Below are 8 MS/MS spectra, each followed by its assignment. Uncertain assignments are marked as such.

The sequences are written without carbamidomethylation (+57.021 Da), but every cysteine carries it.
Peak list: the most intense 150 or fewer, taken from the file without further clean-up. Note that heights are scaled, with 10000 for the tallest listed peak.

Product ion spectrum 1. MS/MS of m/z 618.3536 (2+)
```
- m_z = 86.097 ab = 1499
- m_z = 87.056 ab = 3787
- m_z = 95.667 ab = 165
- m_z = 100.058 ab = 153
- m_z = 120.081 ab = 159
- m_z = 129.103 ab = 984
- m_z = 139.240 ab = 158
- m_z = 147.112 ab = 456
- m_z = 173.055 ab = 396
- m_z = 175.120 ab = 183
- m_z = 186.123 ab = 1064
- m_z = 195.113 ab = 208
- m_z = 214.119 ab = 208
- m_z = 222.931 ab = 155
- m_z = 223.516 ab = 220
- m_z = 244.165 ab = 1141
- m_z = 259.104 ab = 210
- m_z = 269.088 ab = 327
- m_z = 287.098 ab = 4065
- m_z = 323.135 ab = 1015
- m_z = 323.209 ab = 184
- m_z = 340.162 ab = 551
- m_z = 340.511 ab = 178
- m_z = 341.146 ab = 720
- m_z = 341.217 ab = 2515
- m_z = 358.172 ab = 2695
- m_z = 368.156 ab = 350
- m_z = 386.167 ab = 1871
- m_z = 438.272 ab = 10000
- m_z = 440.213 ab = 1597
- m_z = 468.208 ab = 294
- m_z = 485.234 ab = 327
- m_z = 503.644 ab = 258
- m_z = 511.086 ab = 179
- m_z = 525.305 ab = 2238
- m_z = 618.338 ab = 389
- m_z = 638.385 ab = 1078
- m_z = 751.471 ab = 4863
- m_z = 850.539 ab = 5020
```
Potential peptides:
1. GDNVVIISPPPK, 0.99
Modifications: none
Formula: C56H94N14O17
Calculated mass: 1234.6921 Da
Annotated peaks: y(4) = 438.272; y(8) = 850.539; y(7) = 751.471; b(3) = 287.098; imm. N = 87.056; a(4) = 358.172; y(3) = 341.217; y(5) = 525.305; b(4) = 386.167; imm. L/I = 86.097; y(2) = 244.165; y(6) = 638.385; internal-NV-CO = 186.123; y(1)-H2O = 129.103; y(1) = 147.112; b(2) = 173.055; b(4)-H2O = 368.156; b(5) = 485.234; b(3)-H2O = 269.088; b(5)-NH3 = 468.208; a(3) = 259.104; internal-NV = 214.119; internal-PP = 195.113; y(3)-H2O = 323.209

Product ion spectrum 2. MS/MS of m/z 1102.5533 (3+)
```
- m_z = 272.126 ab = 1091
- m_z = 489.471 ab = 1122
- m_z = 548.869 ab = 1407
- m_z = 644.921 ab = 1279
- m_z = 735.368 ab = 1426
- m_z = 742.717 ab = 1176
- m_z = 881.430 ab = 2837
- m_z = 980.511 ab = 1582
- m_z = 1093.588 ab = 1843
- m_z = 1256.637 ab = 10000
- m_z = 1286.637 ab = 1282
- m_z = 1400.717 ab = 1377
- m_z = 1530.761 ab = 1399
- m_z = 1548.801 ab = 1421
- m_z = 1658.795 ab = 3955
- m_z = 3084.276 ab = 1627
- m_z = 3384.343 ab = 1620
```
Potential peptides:
1. SYKQDISLAEAASLAVECIYLVSEDKSSTK, 0.60
Annotated peaks: y(11) = 1256.637; y(14) = 1658.795; y(8) = 881.430; y(10) = 1093.588; y(9) = 980.511; b(6) = 735.368; b(15) = 1548.801; b(15)-H2O = 1530.761; internal-AEA = 272.126

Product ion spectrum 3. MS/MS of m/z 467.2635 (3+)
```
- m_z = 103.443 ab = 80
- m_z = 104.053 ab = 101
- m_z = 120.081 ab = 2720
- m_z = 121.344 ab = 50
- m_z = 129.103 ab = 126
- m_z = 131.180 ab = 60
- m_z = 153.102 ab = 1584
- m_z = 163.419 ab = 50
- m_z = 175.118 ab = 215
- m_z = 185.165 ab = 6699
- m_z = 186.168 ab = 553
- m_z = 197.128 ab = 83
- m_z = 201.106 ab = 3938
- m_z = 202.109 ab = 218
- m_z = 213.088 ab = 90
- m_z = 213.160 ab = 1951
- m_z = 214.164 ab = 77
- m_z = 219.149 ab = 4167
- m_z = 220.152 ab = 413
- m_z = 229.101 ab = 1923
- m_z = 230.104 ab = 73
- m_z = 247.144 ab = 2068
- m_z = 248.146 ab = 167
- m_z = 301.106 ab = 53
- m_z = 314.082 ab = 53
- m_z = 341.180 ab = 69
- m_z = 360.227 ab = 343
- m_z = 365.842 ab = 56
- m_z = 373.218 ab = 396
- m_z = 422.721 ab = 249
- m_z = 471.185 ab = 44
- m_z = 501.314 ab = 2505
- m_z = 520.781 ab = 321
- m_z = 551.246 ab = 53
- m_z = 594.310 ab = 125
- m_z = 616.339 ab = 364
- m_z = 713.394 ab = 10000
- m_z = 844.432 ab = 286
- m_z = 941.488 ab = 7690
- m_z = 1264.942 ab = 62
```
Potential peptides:
1. IVFVPMPDKPTR, 0.99
Modifications: none
Formula: C65H106N16O16S
Calculated mass: 1398.7693 Da
Annotated peaks: y(6) = 713.394; y(8) = 941.488; a(2) = 185.165; internal-VF-CO = 219.149; internal-PM-CO = 201.106; imm. F = 120.081; y(4) = 501.314; internal-VF = 247.144; b(2) = 213.160; internal-PM = 229.101; a(2) 13C = 186.168; internal-VF-CO 13C = 220.152; y(3) = 373.218; y(5) = 616.339; b(3) = 360.227; y(9)^2 = 520.781; y(7) = 844.432; y(7)^2 = 422.721; internal-PM-CO 13C = 202.109; y(1) = 175.118; internal-VF 13C = 248.146; y(10)^2 = 594.310; imm. M = 104.053; internal-PD = 213.088; internal-VP = 197.128; b(2) 13C = 214.164; internal-PM 13C = 230.104; internal-PDK = 341.180

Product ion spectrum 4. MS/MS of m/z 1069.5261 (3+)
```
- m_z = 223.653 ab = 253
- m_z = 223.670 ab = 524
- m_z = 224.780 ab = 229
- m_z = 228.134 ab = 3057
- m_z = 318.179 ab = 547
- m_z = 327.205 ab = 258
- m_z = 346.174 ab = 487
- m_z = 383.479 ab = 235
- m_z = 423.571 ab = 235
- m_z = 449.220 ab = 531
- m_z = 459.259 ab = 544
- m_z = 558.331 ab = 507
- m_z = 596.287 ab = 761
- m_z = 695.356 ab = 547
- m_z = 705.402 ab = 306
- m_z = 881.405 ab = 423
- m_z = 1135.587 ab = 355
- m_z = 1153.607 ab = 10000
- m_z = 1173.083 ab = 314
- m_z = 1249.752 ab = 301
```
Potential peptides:
1. LNVDDNQGVAM[+15.9949]RYDVYAIPTFIVFMNGK, 0.90
Modifications: oxidation on M11
Formula: C144H220N36O43S2
Calculated mass: 3205.5576 Da
Annotated peaks: y(10) = 1153.607; b(2) = 228.134; y(5) = 596.287; y(3) = 318.179; y(6) = 695.356; internal-IPTF = 459.259; y(4) = 449.220; internal-PTFIV = 558.331; internal-PTF = 346.174; y(10)-H2O = 1135.587; internal-PTFIVF = 705.402; b(3) = 327.205

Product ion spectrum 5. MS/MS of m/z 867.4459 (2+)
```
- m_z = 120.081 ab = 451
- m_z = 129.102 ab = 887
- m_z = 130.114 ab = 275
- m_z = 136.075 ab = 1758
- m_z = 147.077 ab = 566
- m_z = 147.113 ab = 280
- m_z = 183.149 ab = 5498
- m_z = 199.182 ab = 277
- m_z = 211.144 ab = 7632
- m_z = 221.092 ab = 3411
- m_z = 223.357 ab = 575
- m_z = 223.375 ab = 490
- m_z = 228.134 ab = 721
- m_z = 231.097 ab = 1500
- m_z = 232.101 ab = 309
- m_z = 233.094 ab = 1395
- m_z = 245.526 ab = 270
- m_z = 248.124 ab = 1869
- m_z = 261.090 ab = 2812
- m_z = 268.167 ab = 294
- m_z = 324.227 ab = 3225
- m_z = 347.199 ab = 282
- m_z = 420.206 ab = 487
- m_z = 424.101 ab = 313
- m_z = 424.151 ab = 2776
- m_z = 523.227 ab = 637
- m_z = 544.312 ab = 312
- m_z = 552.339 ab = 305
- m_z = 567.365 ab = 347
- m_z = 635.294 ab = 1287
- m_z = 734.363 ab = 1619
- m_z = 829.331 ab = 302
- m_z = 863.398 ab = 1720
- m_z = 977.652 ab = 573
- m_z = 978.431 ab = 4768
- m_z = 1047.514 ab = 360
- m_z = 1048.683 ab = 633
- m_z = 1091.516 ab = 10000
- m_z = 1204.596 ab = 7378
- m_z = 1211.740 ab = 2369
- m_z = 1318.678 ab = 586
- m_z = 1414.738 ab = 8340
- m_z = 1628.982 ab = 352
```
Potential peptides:
1. YGVPLILDEVQSGMGR, 0.99
Modifications: none
Formula: C76H124N20O24S
Calculated mass: 1732.8818 Da
Annotated peaks: y(10) = 1091.516; y(13) = 1414.738; internal-PL = 211.144; y(11) = 1204.596; internal-PL-CO = 183.149; y(9) = 978.431; b(2) = 221.092; internal-PLI = 324.227; imm. Y = 136.075; y(8) = 863.398; y(7) = 734.363; y(6) = 635.294; internal-VQ = 228.134; y(4) = 420.206; internal-PLILD = 552.339

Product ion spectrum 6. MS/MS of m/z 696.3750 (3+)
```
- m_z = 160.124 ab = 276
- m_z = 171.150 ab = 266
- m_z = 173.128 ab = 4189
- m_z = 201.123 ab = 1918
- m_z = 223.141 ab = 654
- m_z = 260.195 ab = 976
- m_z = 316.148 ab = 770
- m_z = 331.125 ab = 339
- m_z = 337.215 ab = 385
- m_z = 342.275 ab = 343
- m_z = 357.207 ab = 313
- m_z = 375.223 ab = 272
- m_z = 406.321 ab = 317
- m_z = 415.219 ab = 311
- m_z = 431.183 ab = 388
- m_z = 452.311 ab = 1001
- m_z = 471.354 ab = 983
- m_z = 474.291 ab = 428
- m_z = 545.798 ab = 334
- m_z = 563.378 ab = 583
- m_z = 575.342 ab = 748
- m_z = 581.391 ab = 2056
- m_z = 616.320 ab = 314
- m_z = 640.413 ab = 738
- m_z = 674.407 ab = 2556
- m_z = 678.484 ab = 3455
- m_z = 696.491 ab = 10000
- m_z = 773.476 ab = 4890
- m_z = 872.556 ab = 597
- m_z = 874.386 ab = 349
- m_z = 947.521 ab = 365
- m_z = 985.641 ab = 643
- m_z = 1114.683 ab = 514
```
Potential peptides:
1. SLDDISENVELVVVTVDLK, 0.99
Modifications: none
Formula: C91H155N21O34
Calculated mass: 2086.1045 Da
Annotated peaks: y(7) = 773.476; a(2) = 173.128; y(6) = 674.407; b(2) = 201.123; y(2) = 260.195; b(3) = 316.148; y(5) = 575.342; y(9) = 985.641; y(8) = 872.556; y(10) = 1114.683; y(4) = 474.291; b(4) = 431.183; b(8) = 874.386; internal-SEN = 331.125; y(3)-H2O = 357.207; internal-VTVD = 415.219; y(3) = 375.223

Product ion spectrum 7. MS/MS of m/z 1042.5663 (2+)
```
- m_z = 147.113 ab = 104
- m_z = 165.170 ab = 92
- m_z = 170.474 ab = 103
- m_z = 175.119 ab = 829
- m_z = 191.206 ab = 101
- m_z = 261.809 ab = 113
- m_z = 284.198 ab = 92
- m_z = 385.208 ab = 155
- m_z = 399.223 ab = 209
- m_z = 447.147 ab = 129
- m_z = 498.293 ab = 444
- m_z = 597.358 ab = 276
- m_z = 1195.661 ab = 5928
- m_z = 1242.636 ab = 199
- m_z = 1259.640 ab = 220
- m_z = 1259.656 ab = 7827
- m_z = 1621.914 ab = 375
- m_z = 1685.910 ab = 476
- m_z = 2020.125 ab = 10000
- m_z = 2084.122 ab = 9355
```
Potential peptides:
1. GIIDVVIDPMETRPM[+15.9949]IIR, 0.50
2. GIIDVVIDPM[+15.9949]ETRPMIIR, 0.40
The peaks do not settle the modification site.
Annotated peaks, taking the likeliest candidate: p = 2084.122; y(10) = 1259.656; y(10)-CH4SO = 1195.661; y(1) = 175.119; y(14) = 1685.910; b(5) = 498.293; y(14)-CH4SO = 1621.914; b(6) = 597.358; b(4) = 399.223; y(10)-NH3 = 1242.636; b(3) = 284.198

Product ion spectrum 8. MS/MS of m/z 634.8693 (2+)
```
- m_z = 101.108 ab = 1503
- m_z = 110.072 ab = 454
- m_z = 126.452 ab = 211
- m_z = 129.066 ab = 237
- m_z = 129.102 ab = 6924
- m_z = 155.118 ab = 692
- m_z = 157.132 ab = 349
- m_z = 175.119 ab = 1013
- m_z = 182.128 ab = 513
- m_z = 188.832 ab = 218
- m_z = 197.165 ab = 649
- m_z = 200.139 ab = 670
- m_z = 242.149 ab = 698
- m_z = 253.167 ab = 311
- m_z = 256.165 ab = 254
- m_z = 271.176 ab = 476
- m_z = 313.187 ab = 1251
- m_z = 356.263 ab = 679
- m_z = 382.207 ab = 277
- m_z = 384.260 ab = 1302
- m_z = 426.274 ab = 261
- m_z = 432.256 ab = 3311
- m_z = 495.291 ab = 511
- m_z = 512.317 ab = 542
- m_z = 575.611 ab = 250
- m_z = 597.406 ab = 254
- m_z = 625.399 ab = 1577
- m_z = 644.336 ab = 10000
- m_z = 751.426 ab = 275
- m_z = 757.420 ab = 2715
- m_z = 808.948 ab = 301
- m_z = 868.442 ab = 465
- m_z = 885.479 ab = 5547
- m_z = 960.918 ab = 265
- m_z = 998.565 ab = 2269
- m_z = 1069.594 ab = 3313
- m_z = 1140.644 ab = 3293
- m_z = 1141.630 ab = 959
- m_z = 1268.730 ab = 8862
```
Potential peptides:
1. KAALQIPDSVAR, 0.99
Modifications: none
Formula: C55H97N17O17
Calculated mass: 1267.7248 Da
Annotated peaks: y(6) = 644.336; p = 1268.730; y(8) = 885.479; y(10) = 1069.594; y(4) = 432.256; y(11) = 1140.644; y(7) = 757.420; y(9) = 998.565; b(6) = 625.399; a(1) = 101.108; b(4) = 384.260; internal-ALQ = 313.187; y(1) = 175.119; internal-LQ = 242.149; a(4) = 356.263; b(2) = 200.139; b(5) = 512.317; b(2)-H2O = 182.128; b(5)-NH3 = 495.291; b(3) = 271.176; b(3)-H2O = 253.167; internal-ALQI = 426.274; internal-AAL = 256.165; a(6) = 597.406

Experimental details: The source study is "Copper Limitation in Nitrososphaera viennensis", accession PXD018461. The sample originates from Nitrososphaera viennensis EN76. Digested with trypsin. Mass spectrometer used: Q Exactive Plus. Processing: isotope clusters collapsed and converted to charge 1; other peaks left as measured.